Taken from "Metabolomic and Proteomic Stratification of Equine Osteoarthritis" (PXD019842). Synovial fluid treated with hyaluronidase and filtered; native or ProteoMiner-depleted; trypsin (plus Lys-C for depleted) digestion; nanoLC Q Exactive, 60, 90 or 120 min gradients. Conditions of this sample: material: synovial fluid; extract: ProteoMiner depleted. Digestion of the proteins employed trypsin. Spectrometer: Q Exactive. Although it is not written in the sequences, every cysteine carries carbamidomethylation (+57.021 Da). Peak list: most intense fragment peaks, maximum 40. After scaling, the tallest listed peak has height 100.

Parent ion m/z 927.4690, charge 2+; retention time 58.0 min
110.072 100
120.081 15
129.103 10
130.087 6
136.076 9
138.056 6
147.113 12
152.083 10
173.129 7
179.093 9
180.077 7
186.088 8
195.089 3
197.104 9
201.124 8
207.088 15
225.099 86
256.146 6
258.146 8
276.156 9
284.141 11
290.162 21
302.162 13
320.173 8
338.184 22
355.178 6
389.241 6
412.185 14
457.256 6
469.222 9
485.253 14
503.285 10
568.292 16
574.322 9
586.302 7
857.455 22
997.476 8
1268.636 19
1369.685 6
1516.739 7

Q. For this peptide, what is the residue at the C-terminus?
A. Residue: lysine (K).

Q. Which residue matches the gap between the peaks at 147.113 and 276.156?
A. The gap comes to 129.043. The residue that fits is glutamate (E), residue mass 129.043.

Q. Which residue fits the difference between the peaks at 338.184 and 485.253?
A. Spacing 147.069 -> phenylalanine (F), residue mass 147.068.

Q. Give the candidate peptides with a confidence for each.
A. HSIFTPEANPWANLEK (confidence 0.99)

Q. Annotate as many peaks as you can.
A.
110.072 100 immonium H
120.081 15 immonium F
129.103 10 y1-H2O+
130.087 6 y1-NH3+
136.076 9 ?
138.056 6 ?
147.113 12 y1+
152.083 10 ?
173.129 7 int. SI-CO
179.093 9 ?
180.077 7 ?
186.088 8 int. AN
195.089 3 ?
197.104 9 a2+
201.124 8 int. SI
207.088 15 b2-H2O+
225.099 86 b2+
256.146 6 int. PW-CO
258.146 8 y2-H2O+
276.156 9 y2+
284.141 11 int. PW
290.162 21 ?
302.162 13 ?
320.173 8 b3-H2O+
338.184 22 b3+
355.178 6 int. PWA
389.241 6 y3+
412.185 14 int. PEAN
457.256 6 a4+
469.222 9 int. ANPW
485.253 14 b4+
503.285 10 y4+
568.292 16 b5-H2O+
574.322 9 y5+
586.302 7 b5+
857.455 22 y7+
997.476 8 b9+
1268.636 19 y11+
1369.685 6 y12+
1516.739 7 y13+

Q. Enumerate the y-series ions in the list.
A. y1, y2, y3, y4, y5, y7, y11, y12 and y13.

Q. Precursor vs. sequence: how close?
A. Error in ppm: +6.8 (calculated m/z 927.4627).

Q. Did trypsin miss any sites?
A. None.